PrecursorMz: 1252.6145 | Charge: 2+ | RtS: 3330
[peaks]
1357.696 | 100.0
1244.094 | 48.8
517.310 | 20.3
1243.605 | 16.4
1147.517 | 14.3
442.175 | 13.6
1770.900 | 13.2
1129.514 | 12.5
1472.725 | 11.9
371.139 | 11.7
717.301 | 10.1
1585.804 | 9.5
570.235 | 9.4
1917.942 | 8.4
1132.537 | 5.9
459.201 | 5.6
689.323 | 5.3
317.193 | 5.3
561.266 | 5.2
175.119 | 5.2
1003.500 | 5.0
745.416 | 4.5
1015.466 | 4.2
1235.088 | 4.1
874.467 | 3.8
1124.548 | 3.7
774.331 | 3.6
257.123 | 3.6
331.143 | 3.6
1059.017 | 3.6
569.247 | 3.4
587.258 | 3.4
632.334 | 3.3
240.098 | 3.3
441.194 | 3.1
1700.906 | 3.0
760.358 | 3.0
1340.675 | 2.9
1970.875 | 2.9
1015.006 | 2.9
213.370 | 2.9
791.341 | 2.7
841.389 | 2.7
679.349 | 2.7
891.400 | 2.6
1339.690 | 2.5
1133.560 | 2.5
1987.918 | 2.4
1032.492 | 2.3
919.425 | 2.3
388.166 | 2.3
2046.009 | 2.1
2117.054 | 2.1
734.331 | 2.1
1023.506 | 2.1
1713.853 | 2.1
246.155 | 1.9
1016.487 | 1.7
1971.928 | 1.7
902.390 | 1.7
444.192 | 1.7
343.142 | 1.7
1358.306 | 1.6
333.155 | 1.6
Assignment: QQMAQFGQLDPKEEELDSIAAR
Assignment confidence: 99%
PTMs: none
Calculated mass: 2503.2013 Da
Mass error: +5.2 ppm
Explained intensity: 91%
Cleavages seen: 18 of 21
Assigned peaks:
y12: 1357.696
parent-NH3++: 1244.094
y5: 517.310
parent-H2O++: 1243.605
b10: 1147.517
b4-NH3: 442.175
y16: 1770.900
b10-H2O: 1129.514
y13: 1472.725
b3-NH3: 371.139
b6-NH3: 717.301
y14: 1585.804
b5-NH3: 570.235
y17: 1917.942
y10: 1132.537
b4: 459.201
y3: 317.193
y1: 175.119
y9: 1003.500
y7: 745.416
b9-NH3: 1015.466
y8: 874.467
y20++: 1124.548
b7-NH3: 774.331
b2: 257.123
internal-QMA: 331.143
y19++: 1059.017
b5-H2O: 569.247
b5: 587.258
y6: 632.334
b2-NH3: 240.098
b4-H2O: 441.194
y12-NH3: 1340.675
b17-NH3: 1970.875
y18-NH3++: 1015.006
b7: 791.341
y12++: 679.349
y12-H2O: 1339.690
b17: 1987.918
b9: 1032.492
b8: 919.425
b3: 388.166
y18: 2046.009
y19: 2117.054
b6: 734.331
y18++: 1023.506
y15: 1713.853
y2: 246.155
b8-NH3: 902.390
internal-QFG: 333.155

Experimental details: Species: Maribacter sp. MAR_2009_72. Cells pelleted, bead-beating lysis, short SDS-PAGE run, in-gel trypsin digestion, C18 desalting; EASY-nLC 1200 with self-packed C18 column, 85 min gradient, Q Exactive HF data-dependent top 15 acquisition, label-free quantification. Recorded for this sample: strain: MAR_2009_72 (DSM 29384); material: cells; medium: HaHa_100V with 0.3 g/L casamino acids; treatment: galactose; dose: 2 g/L; time: harvest at OD600 0.25. Cleavage enzyme: trypsin. Instrument = Q Exactive HF; fragmentation = HCD.